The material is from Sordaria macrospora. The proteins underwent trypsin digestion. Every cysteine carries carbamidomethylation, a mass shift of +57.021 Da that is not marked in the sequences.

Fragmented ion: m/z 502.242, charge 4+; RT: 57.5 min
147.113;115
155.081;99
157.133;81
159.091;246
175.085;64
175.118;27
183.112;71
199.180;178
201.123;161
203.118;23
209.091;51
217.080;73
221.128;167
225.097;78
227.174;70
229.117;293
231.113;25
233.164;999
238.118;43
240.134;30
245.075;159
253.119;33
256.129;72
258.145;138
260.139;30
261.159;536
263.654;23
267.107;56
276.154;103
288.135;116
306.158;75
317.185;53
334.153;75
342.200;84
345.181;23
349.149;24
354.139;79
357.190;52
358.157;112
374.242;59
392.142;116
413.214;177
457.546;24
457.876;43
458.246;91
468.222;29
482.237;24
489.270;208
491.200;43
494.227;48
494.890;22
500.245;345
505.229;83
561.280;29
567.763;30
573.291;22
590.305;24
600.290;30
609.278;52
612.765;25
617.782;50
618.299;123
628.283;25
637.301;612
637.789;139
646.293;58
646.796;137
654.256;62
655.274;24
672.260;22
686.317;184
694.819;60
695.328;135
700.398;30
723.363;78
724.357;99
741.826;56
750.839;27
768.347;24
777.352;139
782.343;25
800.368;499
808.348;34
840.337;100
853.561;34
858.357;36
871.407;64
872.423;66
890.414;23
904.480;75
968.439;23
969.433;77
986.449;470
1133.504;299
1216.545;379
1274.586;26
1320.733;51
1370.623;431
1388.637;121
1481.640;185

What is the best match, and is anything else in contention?
FLLDEPGTFWYHSHEK
How sure: 99%
Could also be: n/a

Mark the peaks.
ion	m/z
a2	233.164
y5	637.301
b2	261.159
y6	800.368
y7	986.449
y11-H2O	1370.623
y9-H2O	1216.545
y4	500.245
y8	1133.504
int LD	229.117
immonium W	159.091
b4	489.270
int LL-CO	199.180
y3	413.214
int LD-CO	201.123
int DE	245.075
y10-NH3++	637.789
y2-H2O	258.145
y11	1388.637
y1	147.113
y2	276.154
int PG	155.081
int LLD	342.200
int SHE	354.139
int HS	225.097
int FW	334.153
int FW-CO	306.158
int DE-CO	217.080
int PGT	256.129
int LL	227.174
y11++	694.819
b3	374.242
y10++	646.293
int HE	267.107
y9-NH3++	609.278
y9++	617.782
int PGT-H2O	238.118
int HSHE	491.200
y13-NH3++	808.348
y4-H2O	482.237
y7-H2O	968.439

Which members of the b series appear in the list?
b2, b3 and b4.

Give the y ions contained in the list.
y1, y2, y3, y4, y5, y6, y7, y8, y9, y10 and y11.

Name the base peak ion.
m/z: 233.164 | Ion: a2 | Description: the first 2 residues (FL), charge 1+, minus CO

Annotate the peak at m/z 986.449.
The signal at m/z 986.449 corresponds to y7, namely the last 7 residues (WYHSHEK), charge 1+.